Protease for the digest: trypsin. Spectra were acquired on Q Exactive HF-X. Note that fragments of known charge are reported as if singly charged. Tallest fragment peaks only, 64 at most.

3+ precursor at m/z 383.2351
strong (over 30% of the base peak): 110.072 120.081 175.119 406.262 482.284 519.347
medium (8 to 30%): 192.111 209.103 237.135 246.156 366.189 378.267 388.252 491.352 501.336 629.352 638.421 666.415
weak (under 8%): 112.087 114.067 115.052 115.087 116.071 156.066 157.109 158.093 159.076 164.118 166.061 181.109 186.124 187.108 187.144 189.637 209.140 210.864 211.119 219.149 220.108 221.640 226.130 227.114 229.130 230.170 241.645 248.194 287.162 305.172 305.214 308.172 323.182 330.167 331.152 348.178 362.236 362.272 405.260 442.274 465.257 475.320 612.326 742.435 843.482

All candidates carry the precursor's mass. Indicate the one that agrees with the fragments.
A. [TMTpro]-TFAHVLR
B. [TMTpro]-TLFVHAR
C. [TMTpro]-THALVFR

[TMTpro]-TLFVHAR, candidate B. b and y ions matched: 3 for A, 10 for B and 3 for C.

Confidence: 0.99
Assignments: 175.119 is y1; 246.156 is y2; 192.111 is y3++; 482.284 is y4; 241.645 is y4++; 629.352 is y5; 742.435 is y6; 406.262 is b1; 519.347 is b2; 666.415 is b3; 157.109 is y1-H2O; 158.093 is y1-NH3; 229.130 is y2-NH3; 366.189 is y3-NH3; 465.257 is y4-NH3; 612.326 is y5-NH3; 501.336 is b2-H2O; 378.267 is a1; 491.352 is a2; 638.421 is a3; 181.109 is HA-CO internal; 209.103 is HA internal; 209.140 is VH-CO internal; 237.135 is VH internal; 308.172 is VHA internal; 110.072 is imm(H); 112.087 is imm(R-NH3); 120.081 is imm(F); 305.214 is whole tag